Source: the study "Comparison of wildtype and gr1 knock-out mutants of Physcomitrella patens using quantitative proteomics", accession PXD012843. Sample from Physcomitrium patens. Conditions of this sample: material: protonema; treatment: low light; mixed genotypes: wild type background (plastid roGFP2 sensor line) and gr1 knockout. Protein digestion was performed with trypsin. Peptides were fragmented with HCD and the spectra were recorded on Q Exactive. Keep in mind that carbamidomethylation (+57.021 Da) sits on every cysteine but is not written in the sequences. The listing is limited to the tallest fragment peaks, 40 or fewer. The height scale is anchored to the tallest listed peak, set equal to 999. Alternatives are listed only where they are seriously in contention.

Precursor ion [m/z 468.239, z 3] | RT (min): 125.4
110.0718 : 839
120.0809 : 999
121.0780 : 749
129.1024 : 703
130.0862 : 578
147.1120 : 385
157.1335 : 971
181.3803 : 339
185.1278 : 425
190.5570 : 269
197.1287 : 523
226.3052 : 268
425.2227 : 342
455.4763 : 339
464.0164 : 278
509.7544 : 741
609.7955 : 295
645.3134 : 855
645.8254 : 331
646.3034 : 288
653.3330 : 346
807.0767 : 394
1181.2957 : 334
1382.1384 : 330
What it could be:
1. LAAEHLDVEFMK (prob. 99%)
Modified residues: none
Monoisotopic mass: 1401.6962 Da
Intensity explained: 63%
Bonds covered: 6 of 11
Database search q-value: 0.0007
Protein's organism: Physcomitrium patens
Assigned peaks: 110.0718: immonium H, 120.0809: immonium F, 129.1024: y1-H2O+, 130.0862: y1-NH3+, 147.1120: y1+, 157.1335: a2+, 185.1278: b2+, 425.2227: y3+, 509.7544: y8++, 609.7955: y10++, 645.3134: y11++, 653.3330: y5+